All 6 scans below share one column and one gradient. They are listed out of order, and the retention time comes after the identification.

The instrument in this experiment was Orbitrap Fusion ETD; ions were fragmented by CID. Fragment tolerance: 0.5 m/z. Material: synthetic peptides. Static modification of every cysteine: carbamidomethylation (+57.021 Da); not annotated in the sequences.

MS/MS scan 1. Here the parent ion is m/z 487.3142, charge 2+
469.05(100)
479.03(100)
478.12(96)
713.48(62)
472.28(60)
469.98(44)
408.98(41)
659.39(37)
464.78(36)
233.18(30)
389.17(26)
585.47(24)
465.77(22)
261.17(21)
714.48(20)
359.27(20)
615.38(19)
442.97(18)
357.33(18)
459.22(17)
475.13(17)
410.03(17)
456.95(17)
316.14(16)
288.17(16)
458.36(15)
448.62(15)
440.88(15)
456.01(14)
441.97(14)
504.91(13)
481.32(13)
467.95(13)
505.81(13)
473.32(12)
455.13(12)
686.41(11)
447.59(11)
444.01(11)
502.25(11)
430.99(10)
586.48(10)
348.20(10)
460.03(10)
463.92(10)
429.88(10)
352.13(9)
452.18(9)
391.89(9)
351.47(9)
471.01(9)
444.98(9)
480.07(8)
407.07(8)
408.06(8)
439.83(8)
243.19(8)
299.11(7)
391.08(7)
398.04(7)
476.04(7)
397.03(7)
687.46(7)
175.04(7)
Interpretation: M(+15.99)LKLLALR
Confidence: very high
Matched peaks:
469.05(100) "?"
479.03(100) "?"
478.12(96) "precursor-H2O++"
713.48(62) "y6"
472.28(60) "y4"
469.98(44) "?"
408.98(41) "?"
659.39(37) "?"
464.78(36) "?"
233.18(30) "a2"
389.17(26) "b3"
585.47(24) "y5"
465.77(22) "?"
261.17(21) "b2"
714.48(20) "y6 iso1"
359.27(20) "y3"
615.38(19) "b5"
442.97(18) "?"
357.33(18) "?"
459.22(17) "?"
475.13(17) "?"
410.03(17) "?"
456.95(17) "?"
316.14(16) "?"
288.17(16) "y2"
458.36(15) "?"
448.62(15) "?"
440.88(15) "?"
456.01(14) "?"
441.97(14) "?"
504.91(13) "?"
481.32(13) "?"
467.95(13) "?"
505.81(13) "?"
473.32(12) "y4 iso1"
455.13(12) "?"
686.41(11) "b6"
447.59(11) "?"
444.01(11) "?"
502.25(11) "b4"
430.99(10) "?"
586.48(10) "y5 iso1"
348.20(10) "?"
460.03(10) "?"
463.92(10) "?"
429.88(10) "?"
352.13(9) "?"
452.18(9) "?"
391.89(9) "?"
351.47(9) "?"
471.01(9) "?"
444.98(9) "?"
480.07(8) "?"
407.07(8) "?"
408.06(8) "?"
439.83(8) "?"
243.19(8) "b2-H2O"
299.11(7) "?"
391.08(7) "?"
398.04(7) "?"
476.04(7) "?"
397.03(7) "?"
687.46(7) "?"
175.04(7) "y1"
RT (min): 48.9

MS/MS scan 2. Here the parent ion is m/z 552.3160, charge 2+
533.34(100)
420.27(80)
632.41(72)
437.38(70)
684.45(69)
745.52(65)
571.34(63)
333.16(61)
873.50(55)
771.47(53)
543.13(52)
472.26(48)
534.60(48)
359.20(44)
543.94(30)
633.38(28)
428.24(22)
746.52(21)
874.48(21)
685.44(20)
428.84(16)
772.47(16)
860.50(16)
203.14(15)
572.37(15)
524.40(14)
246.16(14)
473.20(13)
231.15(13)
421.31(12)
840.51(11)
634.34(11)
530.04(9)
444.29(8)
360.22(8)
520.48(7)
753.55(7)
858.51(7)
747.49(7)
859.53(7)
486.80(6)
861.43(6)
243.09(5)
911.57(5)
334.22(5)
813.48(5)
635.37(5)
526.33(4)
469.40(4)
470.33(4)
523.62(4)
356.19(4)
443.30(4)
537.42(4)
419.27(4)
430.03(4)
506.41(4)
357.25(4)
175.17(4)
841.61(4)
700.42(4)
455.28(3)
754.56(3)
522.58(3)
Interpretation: MVQIVISSAR
Confidence: very high
Matched peaks:
533.34(100) "y5"
420.27(80) "y4"
632.41(72) "y6"
437.38(70) "y8++"
684.45(69) "b6"
745.52(65) "y7"
571.34(63) "b5"
333.16(61) "y3"
873.50(55) "y8"
771.47(53) "b7"
543.13(52) "precursor-H2O++"
472.26(48) "b4"
534.60(48) "?"
359.20(44) "b3"
543.94(30) "?"
633.38(28) "y6 iso1"
428.24(22) "y8-H2O++"
746.52(21) "y7 iso1"
874.48(21) "y8 iso1"
685.44(20) "b6 iso1"
428.84(16) "?"
772.47(16) "b7 iso1"
860.50(16) "?"
203.14(15) "a2"
572.37(15) "b5 iso1"
524.40(14) "?"
246.16(14) "y2"
473.20(13) "b4 iso1"
231.15(13) "b2"
421.31(12) "y4 iso1"
840.51(11) "b8-H2O"
634.34(11) "?"
530.04(9) "?"
444.29(8) "a4"
360.22(8) "b3 iso1"
520.48(7) "?"
753.55(7) "b7-H2O"
858.51(7) "b8"
747.49(7) "?"
859.53(7) "?"
486.80(6) "y9++"
861.43(6) "?"
243.09(5) "?"
911.57(5) "b9-H2O"
334.22(5) "?"
813.48(5) "?"
635.37(5) "?"
526.33(4) "?"
469.40(4) "?"
470.33(4) "?"
523.62(4) "?"
356.19(4) "?"
443.30(4) "?"
537.42(4) "?"
419.27(4) "?"
430.03(4) "?"
506.41(4) "?"
357.25(4) "?"
175.17(4) "y1"
841.61(4) "?"
700.42(4) "?"
455.28(3) "b4-NH3"
754.56(3) "?"
522.58(3) "?"
RT (min): 35.0

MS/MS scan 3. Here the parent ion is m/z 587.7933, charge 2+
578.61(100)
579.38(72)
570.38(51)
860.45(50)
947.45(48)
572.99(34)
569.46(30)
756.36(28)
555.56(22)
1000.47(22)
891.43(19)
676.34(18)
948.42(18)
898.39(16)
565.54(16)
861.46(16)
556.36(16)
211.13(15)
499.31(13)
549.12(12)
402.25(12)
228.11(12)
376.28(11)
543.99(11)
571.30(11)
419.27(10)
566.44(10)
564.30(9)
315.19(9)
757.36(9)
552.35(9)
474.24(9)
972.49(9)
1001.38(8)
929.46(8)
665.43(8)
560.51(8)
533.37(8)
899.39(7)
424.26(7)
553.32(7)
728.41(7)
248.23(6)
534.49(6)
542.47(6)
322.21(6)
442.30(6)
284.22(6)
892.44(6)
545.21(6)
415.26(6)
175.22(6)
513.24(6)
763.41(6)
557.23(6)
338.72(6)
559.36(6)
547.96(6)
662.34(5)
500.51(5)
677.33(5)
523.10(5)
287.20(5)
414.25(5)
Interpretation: ARSPSPCPFR
Confidence: very high
Matched peaks:
578.61(100) "precursor-H2O++"
579.38(72) "?"
570.38(51) "?"
860.45(50) "y7"
947.45(48) "y8"
572.99(34) "?"
569.46(30) "?"
756.36(28) "b7"
555.56(22) "?"
1000.47(22) "b9"
891.43(19) "?"
676.34(18) "y5"
948.42(18) "y8 iso1"
898.39(16) "?"
565.54(16) "?"
861.46(16) "y7 iso1"
556.36(16) "?"
211.13(15) "b2-NH3"
499.31(13) "b5"
549.12(12) "?"
402.25(12) "y3-NH3"
228.11(12) "b2"
376.28(11) "?"
543.99(11) "?"
571.30(11) "?"
419.27(10) "y3"
566.44(10) "?"
564.30(9) "?"
315.19(9) "b3"
757.36(9) "b7 iso1"
552.35(9) "y9++"
474.24(9) "y8++"
972.49(9) "a9"
1001.38(8) "b9 iso1"
929.46(8) "y8-H2O"
665.43(8) "?"
560.51(8) "?"
533.37(8) "?"
899.39(7) "?"
424.26(7) "?"
553.32(7) "?"
728.41(7) "a7"
248.23(6) "?"
534.49(6) "?"
542.47(6) "?"
322.21(6) "y2"
442.30(6) "?"
284.22(6) "?"
892.44(6) "?"
545.21(6) "?"
415.26(6) "?"
175.22(6) "y1"
513.24(6) "?"
763.41(6) "y6"
557.23(6) "?"
338.72(6) "y5++"
559.36(6) "?"
547.96(6) "?"
662.34(5) "?"
500.51(5) "b5 iso1"
677.33(5) "y5 iso1"
523.10(5) "?"
287.20(5) "a3"
414.25(5) "?"
RT (min): 19.9

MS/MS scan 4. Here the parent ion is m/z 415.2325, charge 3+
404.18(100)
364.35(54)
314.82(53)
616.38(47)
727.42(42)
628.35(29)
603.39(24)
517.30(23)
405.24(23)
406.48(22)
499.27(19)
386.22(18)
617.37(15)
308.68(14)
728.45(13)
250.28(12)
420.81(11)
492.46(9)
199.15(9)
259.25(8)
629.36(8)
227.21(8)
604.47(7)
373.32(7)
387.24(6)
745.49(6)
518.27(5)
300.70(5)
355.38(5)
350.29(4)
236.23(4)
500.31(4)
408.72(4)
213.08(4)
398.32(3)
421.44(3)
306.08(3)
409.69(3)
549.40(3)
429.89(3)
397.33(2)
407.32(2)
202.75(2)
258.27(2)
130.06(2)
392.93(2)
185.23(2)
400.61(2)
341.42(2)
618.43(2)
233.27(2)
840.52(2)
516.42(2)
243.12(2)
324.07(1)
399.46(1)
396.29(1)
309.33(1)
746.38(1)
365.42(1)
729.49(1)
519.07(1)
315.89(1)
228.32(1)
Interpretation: RTQIEVIPCK
Confidence: very high
Matched peaks:
404.18(100) "y3"
364.35(54) "b6++"
314.82(53) "b5++"
616.38(47) "y5"
727.42(42) "b6"
628.35(29) "b5"
603.39(24) "?"
517.30(23) "y4"
405.24(23) "y3 iso1"
406.48(22) "?"
499.27(19) "b4"
386.22(18) "b3"
617.37(15) "y5 iso1"
308.68(14) "y5++"
728.45(13) "b6 iso1"
250.28(12) "b4++"
420.81(11) "b7++ or y7-H2O++"
492.46(9) "?"
199.15(9) "?"
259.25(8) "y4++"
629.36(8) "b5 iso1"
227.21(8) "?"
604.47(7) "?"
373.32(7) "y6++"
387.24(6) "?"
745.49(6) "y6"
518.27(5) "y4 iso1"
300.70(5) "?"
355.38(5) "?"
350.29(4) "?"
236.23(4) "?"
500.31(4) "?"
408.72(4) "?"
213.08(4) "?"
398.32(3) "?"
421.44(3) "?"
306.08(3) "?"
409.69(3) "?"
549.40(3) "b9++"
429.89(3) "y7++"
397.33(2) "?"
407.32(2) "?"
202.75(2) "y3++"
258.27(2) "b2"
130.06(2) "?"
392.93(2) "?"
185.23(2) "?"
400.61(2) "?"
341.42(2) "?"
618.43(2) "?"
233.27(2) "?"
840.52(2) "?"
516.42(2) "?"
243.12(2) "?"
324.07(1) "?"
399.46(1) "?"
396.29(1) "?"
309.33(1) "?"
746.38(1) "y6 iso1"
365.42(1) "?"
729.49(1) "?"
519.07(1) "?"
315.89(1) "?"
228.32(1) "?"
RT (min): 26.0

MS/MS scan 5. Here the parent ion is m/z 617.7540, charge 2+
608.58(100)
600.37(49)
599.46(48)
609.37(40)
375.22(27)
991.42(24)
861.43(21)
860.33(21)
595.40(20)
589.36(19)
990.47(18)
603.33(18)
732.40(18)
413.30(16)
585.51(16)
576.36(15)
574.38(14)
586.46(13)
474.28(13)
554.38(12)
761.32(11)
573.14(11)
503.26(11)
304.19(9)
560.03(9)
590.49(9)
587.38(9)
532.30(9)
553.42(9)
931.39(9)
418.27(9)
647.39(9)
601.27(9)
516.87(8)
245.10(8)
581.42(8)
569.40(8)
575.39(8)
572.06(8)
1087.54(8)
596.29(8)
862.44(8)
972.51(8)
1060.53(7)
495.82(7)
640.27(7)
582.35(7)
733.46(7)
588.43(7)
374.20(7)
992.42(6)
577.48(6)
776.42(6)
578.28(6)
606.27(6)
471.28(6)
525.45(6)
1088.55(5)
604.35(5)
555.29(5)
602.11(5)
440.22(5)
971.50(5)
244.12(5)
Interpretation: DEEEEEVAER
Confidence: very high
Matched peaks:
608.58(100) "precursor-H2O++"
600.37(49) "?"
599.46(48) "?"
609.37(40) "?"
375.22(27) "y3"
991.42(24) "?"
861.43(21) "y7"
860.33(21) "b7"
595.40(20) "?"
589.36(19) "?"
990.47(18) "y8"
603.33(18) "y5"
732.40(18) "y6"
413.30(16) "?"
585.51(16) "?"
576.36(15) "?"
574.38(14) "?"
586.46(13) "?"
474.28(13) "y4"
554.38(12) "?"
761.32(11) "b6"
573.14(11) "?"
503.26(11) "b4"
304.19(9) "y2"
560.03(9) "?"
590.49(9) "?"
587.38(9) "?"
532.30(9) "?"
553.42(9) "?"
931.39(9) "b8"
418.27(9) "?"
647.39(9) "?"
601.27(9) "?"
516.87(8) "?"
245.10(8) "b2"
581.42(8) "?"
569.40(8) "?"
575.39(8) "?"
572.06(8) "?"
1087.54(8) "?"
596.29(8) "?"
862.44(8) "y7 iso1"
972.51(8) "y8-H2O"
1060.53(7) "b9"
495.82(7) "y8++"
640.27(7) "?"
582.35(7) "?"
733.46(7) "y6 iso1"
588.43(7) "?"
374.20(7) "b3"
992.42(6) "?"
577.48(6) "?"
776.42(6) "?"
578.28(6) "?"
606.27(6) "?"
471.28(6) "?"
525.45(6) "?"
1088.55(5) "?"
604.35(5) "y5 iso1"
555.29(5) "?"
602.11(5) "?"
440.22(5) "?"
971.50(5) "?"
244.12(5) "?"
RT (min): 19.8

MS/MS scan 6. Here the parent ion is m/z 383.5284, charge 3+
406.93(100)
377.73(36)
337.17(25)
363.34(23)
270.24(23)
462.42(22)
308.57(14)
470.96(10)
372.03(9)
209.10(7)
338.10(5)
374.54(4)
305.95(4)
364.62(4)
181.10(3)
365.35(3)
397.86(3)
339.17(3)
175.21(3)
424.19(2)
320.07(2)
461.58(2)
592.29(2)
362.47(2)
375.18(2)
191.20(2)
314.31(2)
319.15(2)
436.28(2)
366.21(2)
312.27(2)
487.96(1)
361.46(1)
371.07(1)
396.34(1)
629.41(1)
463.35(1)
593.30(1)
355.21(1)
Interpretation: (-17.03)-QPQSWRAHR
Confidence: very high
Matched peaks:
406.93(100) "y6++"
377.73(36) "precursor-H2O+++"
337.17(25) "b3"
363.34(23) "y5++"
270.24(23) "y4++"
462.42(22) "?"
308.57(14) "y7-H2O+++ or y7-NH3+++"
470.96(10) "y7++"
372.03(9) "?"
209.10(7) "b2"
338.10(5) "?"
374.54(4) "?"
305.95(4) "?"
364.62(4) "?"
181.10(3) "a2"
365.35(3) "?"
397.86(3) "?"
339.17(3) "?"
175.21(3) "y1"
424.19(2) "b4"
320.07(2) "?"
461.58(2) "?"
592.29(2) "b5-H2O"
362.47(2) "?"
375.18(2) "?"
191.20(2) "?"
314.31(2) "?"
319.15(2) "?"
436.28(2) "?"
366.21(2) "?"
312.27(2) "?"
487.96(1) "?"
361.46(1) "?"
371.07(1) "?"
396.34(1) "?"
629.41(1) "?"
463.35(1) "?"
593.30(1) "b5-H2O iso1"
355.21(1) "?"
RT (min): 18.8